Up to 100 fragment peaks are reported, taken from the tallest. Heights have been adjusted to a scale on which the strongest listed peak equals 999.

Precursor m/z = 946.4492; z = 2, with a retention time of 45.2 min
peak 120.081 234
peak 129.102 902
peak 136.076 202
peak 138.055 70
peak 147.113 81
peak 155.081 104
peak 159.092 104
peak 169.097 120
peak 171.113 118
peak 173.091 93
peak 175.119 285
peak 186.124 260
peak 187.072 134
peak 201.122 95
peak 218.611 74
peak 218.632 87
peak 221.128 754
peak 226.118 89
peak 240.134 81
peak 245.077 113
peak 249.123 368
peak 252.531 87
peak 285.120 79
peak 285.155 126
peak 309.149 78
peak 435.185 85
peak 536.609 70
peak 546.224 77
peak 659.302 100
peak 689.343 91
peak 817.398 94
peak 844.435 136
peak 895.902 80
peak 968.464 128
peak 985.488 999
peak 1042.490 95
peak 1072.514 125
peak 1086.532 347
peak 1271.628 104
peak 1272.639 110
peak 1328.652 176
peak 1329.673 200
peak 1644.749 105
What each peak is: 175.119 = y1 +R | 689.343 = y5 | 817.398 = y6 +Q | 985.488 = y8 +PA | 1086.532 = y9 +T | 1271.628 = y11 +GK | 1328.652 = y12 +G | 249.123 = b2 +TF | 435.185 = b4 +AD | 968.464 = y8-NH3 | 546.224 = b5-H2O | 221.128 = a2 | 169.097 = PA internal | 186.124 = GK internal | 187.072 = AD internal | 245.077 = DE internal | 120.081 = immonium F | 159.092 = immonium W | 1272.639 = y11 13C
Interpretation: TFADEGGKTPAQQWAER
Confidence: 99%
Modifications: none
Mass error: -1.2 ppm
Matched intensity: 58%

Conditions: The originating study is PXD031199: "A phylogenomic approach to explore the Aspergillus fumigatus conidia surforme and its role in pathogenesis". Recorded for this sample: material: conidial surface peptides (trypsin shaving); medium: potato dextrose agar. The protease here was trypsin. The data come from Q Exactive HF.